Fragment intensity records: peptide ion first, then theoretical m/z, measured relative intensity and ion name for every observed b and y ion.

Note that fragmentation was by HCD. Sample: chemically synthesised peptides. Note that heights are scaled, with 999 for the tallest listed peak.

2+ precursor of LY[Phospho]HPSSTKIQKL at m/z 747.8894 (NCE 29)
260.197 300 y_2
357.121 190 b_2
388.255 80 y_3
494.180 999 b_3
569.833 679 y_10^2
618.295 170 b_10^2
682.342 669 b_11^2
691.347 230 y_11^2
904.546 60 y_8
994.439 70 b_8
1001.599 969 y_9
1138.658 180 y_10
1235.582 230 b_10

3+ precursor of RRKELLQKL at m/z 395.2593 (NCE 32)
132.102 540 y_1
221.156 81 b_3^2
260.197 108 y_2
285.677 270 b_4^2
313.210 27 b_2
342.219 459 b_5^2
398.761 675 b_6^2
441.304 54 b_3
462.791 999 b_7^2
526.838 648 b_8^2
570.347 27 b_4
683.431 54 b_5
796.515 54 b_6

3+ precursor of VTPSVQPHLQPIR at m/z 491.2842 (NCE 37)
175.119 120 y_1
201.123 170 b_2
382.232 150 y_6^2
385.256 230 y_3
430.759 280 y_7^2
494.788 10 y_8^2
513.314 160 y_4
544.322 30 y_9^2
587.838 110 y_10^2
626.398 270 y_5
636.365 40 y_11^2
763.457 140 y_6
860.510 999 y_7
988.569 100 y_8
1087.637 30 y_9
1174.669 40 y_10

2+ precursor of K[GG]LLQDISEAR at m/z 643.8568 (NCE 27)
175.119 100 y_1
246.156 100 y_2
356.229 350 b_2
375.199 210 y_3
462.231 140 y_4
469.313 230 b_3
575.315 110 y_5
597.372 70 b_4
690.342 230 y_6
712.399 50 b_5
818.400 370 y_7
825.483 60 b_6
912.515 60 b_7
931.484 999 y_8
1041.557 40 b_8
1044.568 140 y_9
1112.595 20 b_9

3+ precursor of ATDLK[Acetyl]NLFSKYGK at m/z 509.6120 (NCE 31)
147.113 100 y_1
173.092 390 b_2
204.134 210 y_2
288.119 120 b_3
291.666 20 y_5^2
365.200 70 y_6^2
367.198 380 y_3
421.742 30 y_7^2
478.764 90 y_8^2
495.293 150 y_4
563.816 789 y_9^2
571.309 20 b_5
582.325 569 y_5
620.358 579 y_10^2
677.872 999 y_11^2
685.352 60 b_6
728.396 460 y_12^2
729.393 779 y_6
842.477 330 y_7
956.520 709 y_8
1126.625 210 y_9

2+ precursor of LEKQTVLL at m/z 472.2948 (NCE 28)
132.102 619 y_1
243.134 180 b_2
245.186 799 y_2
300.671 30 b_5^2
350.205 150 b_6^2
371.229 50 b_3
406.747 60 b_7^2
499.287 120 b_4
600.335 230 b_5
699.404 999 b_6
701.456 420 y_6
812.488 300 b_7
830.498 150 y_7

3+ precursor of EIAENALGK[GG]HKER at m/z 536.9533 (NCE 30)
175.119 40 y_1
243.134 60 b_2
304.162 20 y_2
314.171 10 b_3
406.230 20 y_5^2
432.257 30 y_3
434.741 130 y_6^2
491.283 170 y_7^2
526.802 200 y_8^2
569.315 60 y_4
583.823 490 y_9^2
589.302 10 b_10^2
648.344 330 y_10^2
683.863 999 y_11^2
740.405 30 y_12^2
811.453 10 y_5
868.475 100 y_6
981.559 30 y_7

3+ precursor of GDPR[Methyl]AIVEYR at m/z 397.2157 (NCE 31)
173.056 130 b_2
175.119 130 y_1
283.650 10 y_4^2
312.677 20 b_6^2
338.182 450 y_2
460.769 20 y_7^2
467.225 270 y_3
509.296 999 y_8^2
511.262 20 b_5
566.293 260 y_4
624.346 30 b_6
679.377 30 y_5
750.414 70 y_6

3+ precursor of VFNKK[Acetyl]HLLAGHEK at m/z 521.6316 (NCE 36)
147.113 509 y_1
247.144 290 b_2
276.155 310 y_2
398.727 170 b_6^2
413.214 60 y_3
452.754 170 y_8^2
455.269 80 b_7^2
470.236 400 y_4
537.806 240 y_9^2
541.273 869 y_5
601.854 280 y_10^2
654.357 999 y_6
658.875 719 y_11^2
659.388 430 b_5
732.410 669 y_12^2
767.441 609 y_7
796.446 240 b_6
904.500 959 y_8
1074.605 350 y_9

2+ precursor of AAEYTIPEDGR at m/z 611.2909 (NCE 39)
143.081 290 b_2
175.119 60 y_1
232.140 639 y_2
272.124 180 b_3
287.135 50 y_5^2
347.167 150 y_3
435.187 10 b_4
476.210 30 y_4
536.235 20 b_5
573.263 999 y_5
686.347 170 y_6
787.394 290 y_7
950.458 140 y_8
1079.500 30 y_9

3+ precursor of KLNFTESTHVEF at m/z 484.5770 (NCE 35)
166.086 999 y_1
242.186 64 b_2
302.676 21 b_5^2
356.229 223 b_3
503.298 202 b_4
529.767 138 b_9^2
531.256 74 y_4
579.301 21 b_10^2
604.345 96 b_5
632.304 43 y_5
643.822 21 b_11^2
719.336 117 y_6
733.388 32 b_6
820.420 21 b_7
848.378 74 y_7
921.468 96 b_8
1058.526 32 b_9

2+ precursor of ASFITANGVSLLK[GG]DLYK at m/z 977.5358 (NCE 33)
147.113 110 y_1
306.145 490 b_3
310.176 200 y_2
419.229 170 b_4
423.260 110 y_3
520.277 180 b_5
538.287 280 y_4
591.314 100 b_6
705.357 50 b_7
762.378 150 b_8
780.425 470 y_5
893.509 420 y_6
1006.593 280 y_7
1093.625 999 y_8
1192.694 220 y_9
1249.715 599 y_10
1363.758 649 y_11
1416.785 40 b_13
1434.795 529 y_12
1535.843 709 y_13
1648.927 50 y_14

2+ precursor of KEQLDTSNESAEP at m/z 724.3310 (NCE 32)
116.071 999 y_1
245.113 40 y_2
258.145 30 b_2
386.203 60 b_3
499.287 110 b_4
523.243 90 b_9^2
566.759 60 b_10^2
614.314 110 b_5
715.362 70 b_6
802.394 80 b_7
916.437 100 b_8
1045.480 80 b_9
1132.512 40 b_10
1203.549 110 b_11
1332.591 140 b_12

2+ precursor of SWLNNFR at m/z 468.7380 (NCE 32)
175.119 50 y_1
274.119 310 b_2
322.187 30 y_2
436.230 60 y_3
550.273 350 y_4
663.357 999 y_5
849.437 20 y_6